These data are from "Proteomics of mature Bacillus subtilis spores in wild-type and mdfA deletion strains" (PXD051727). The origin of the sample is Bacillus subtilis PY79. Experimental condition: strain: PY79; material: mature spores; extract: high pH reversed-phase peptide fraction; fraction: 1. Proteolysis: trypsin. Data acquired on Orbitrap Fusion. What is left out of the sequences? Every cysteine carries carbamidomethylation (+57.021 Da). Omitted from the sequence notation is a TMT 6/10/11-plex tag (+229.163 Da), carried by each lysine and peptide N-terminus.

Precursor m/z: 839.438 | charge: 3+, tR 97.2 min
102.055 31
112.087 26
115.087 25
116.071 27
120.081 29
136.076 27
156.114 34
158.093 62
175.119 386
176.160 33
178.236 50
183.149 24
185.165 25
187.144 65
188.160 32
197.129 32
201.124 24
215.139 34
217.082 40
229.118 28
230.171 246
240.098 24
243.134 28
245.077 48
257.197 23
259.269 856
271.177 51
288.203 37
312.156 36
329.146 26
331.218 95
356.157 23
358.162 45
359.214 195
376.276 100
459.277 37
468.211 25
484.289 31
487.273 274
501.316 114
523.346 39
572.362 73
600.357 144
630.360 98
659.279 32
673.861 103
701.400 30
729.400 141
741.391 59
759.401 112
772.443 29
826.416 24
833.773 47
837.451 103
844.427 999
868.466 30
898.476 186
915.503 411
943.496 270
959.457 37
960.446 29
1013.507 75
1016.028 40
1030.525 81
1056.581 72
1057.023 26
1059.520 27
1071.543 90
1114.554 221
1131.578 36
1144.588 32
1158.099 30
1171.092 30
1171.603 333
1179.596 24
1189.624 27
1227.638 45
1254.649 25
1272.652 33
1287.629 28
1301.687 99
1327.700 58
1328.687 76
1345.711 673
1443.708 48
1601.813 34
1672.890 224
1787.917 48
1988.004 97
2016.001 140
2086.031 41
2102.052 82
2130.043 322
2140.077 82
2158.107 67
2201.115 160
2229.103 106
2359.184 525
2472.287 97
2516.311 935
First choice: EQLEDVLDTLTDREENVLR - very high, 99%
Molecular formula: C103[13C]4H179N28[15N]O40
Theoretical neutral mass: 2515.2969 Da
Intensity explained: 75%
Bonds covered: 18 of 18
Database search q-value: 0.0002
Protein match: RNA polymerase sigma factor SigA (sigA, P06224)
Observed mass: 2515.292 Da
Ion assignments: 844.427 -> b5; 2516.311 -> precursor; 1345.711 -> y11; 915.503 -> y7; 175.119 -> y1; 1171.603 -> b8; 2130.043 -> b16; 487.273 -> b2; 943.496 -> b6; 230.171 -> whole tag; 1672.890 -> y14; 1114.554 -> y9-NH3; 359.214 -> b1; 898.476 -> y7-NH3; 2201.115 -> a17; 600.357 -> b3; 729.400 -> b4; 2016.001 -> b15; 501.316 -> y4; 759.401 -> y6; 2229.103 -> b17; 630.360 -> y5; 1988.004 -> a15; 331.218 -> a1; 2102.052 -> a16; 2140.077 -> y18-H2O; 1030.525 -> y8; 1328.687 -> y11-NH3; 1013.507 -> y8-NH3; 572.362 -> a3; 1056.581 -> b7; 2158.107 -> y18; 187.144 -> int. TL-CO; 158.093 -> y1-NH3; 741.391 -> y6-H2O; 1327.700 -> y11-H2O; 271.177 -> y2-NH3; 1787.917 -> y15; 245.077 -> int. ED; 1443.708 -> y12-NH3; 833.773 -> precursor-NH3+++; 358.162 -> int. LED; 1227.638 -> y10-NH3; 217.082 -> int. DT; 459.277 -> a2; 288.203 -> y2; 1131.578 -> y9; 215.139 -> int. TL; 1601.813 -> b12; 1272.652 -> b9; 197.129 -> int. TL-H2O; 484.289 -> y4-NH3; 102.055 -> immonium E; 701.400 -> a4; 229.118 -> int. LD; 243.134 -> int. LE; 1057.023 -> b16-NH3++; 112.087 -> immonium R-NH3; 1254.649 -> b9-H2O; 826.416 -> b5-H2O; 201.124 -> int. LD-CO